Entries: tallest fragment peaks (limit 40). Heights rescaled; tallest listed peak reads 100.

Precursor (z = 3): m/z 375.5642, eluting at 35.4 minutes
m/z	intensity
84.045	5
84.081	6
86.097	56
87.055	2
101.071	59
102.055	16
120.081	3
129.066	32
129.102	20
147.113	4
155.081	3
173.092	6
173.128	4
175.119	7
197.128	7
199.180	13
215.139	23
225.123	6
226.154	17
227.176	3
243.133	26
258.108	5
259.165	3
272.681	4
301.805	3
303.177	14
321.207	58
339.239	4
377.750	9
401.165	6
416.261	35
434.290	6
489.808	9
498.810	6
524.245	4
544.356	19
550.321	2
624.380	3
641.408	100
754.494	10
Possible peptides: {"GAELLPKLGAR": "high, 99%"}
Calculated mass: 1123.6713 Da
Error: -0.5 ppm
Matched intensity: 89%
Backbone bonds with an ion: 8 of 10
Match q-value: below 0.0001
Protein: alanine--glyoxylate transaminase (SMACR_02504, A0A8S8ZFM6)
Taxon: Sordaria macrospora
Observed mass: 1123.671 Da
Assigned peaks:
84.045	5	immonium E-H2O
84.081	6	immonium K-NH3
86.097	56	immonium L/I
87.055	2	?
101.071	59	a(2)
102.055	16	immonium E
120.081	3	?
129.066	32	b(2)
129.102	20	?
147.113	4	?
155.081	3	?
173.092	6	?
173.128	4	?
175.119	7	y(1)
197.128	7	?
199.180	13	int LL-CO
215.139	23	int EL-CO
225.123	6	int EL-H2O
226.154	17	int PK
227.176	3	int LL
243.133	26	int EL
258.108	5	b(3)
259.165	3	?
272.681	4	y(5) 2+
301.805	3	?
303.177	14	y(3)
321.207	58	y(6) 2+
339.239	4	int LPK
377.750	9	y(7) 2+
401.165	6	?
416.261	35	y(4)
434.290	6	y(8) 2+
489.808	9	y(9)-H2O 2+
498.810	6	y(9) 2+
524.245	4	?
544.356	19	y(5)
550.321	2	?
624.380	3	y(6)-NH3
641.408	100	y(6)
754.494	10	y(7)

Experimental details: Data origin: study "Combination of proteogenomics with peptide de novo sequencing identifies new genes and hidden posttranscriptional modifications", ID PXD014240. Biological source: Sordaria macrospora. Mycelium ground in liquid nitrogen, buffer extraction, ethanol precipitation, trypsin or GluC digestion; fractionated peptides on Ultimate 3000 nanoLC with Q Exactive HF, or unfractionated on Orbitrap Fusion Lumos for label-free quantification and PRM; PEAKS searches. Experimental condition: strain: R19027 (wild type); genotype: wild type; genome: PRJNA391581; material: mycelium; time: 7 days; medium: BMM liquid medium; method: trypsin digestion, pH 8. Protease for the digest: trypsin.